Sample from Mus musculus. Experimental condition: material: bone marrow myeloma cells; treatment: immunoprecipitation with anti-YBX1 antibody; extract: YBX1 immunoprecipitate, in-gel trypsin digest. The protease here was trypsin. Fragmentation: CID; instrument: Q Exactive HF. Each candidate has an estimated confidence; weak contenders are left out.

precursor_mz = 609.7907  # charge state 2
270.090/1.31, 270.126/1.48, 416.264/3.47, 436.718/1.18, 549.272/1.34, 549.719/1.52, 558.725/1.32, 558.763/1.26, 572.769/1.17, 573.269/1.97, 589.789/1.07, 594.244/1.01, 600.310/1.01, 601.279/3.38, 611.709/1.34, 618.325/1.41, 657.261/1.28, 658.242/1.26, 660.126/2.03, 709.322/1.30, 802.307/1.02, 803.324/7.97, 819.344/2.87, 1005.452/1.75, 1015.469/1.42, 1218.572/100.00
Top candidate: GREEESDQIR - 0.90
Mods: none; Molecular formula: C47H79N17O21; Monoisotopic mass: 1217.5636 Da; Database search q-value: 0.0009; Measured neutral mass: 1217.567 Da
Explained peaks: {"416.26": "y3", "618.33": "y5", "1005.45": "y8", "803.32": "b7", "600.31": "y5-H2O", "572.77": "y9-NH3(2+)", "601.28": "precursor-NH3(2+)", "1218.57": "precursor"}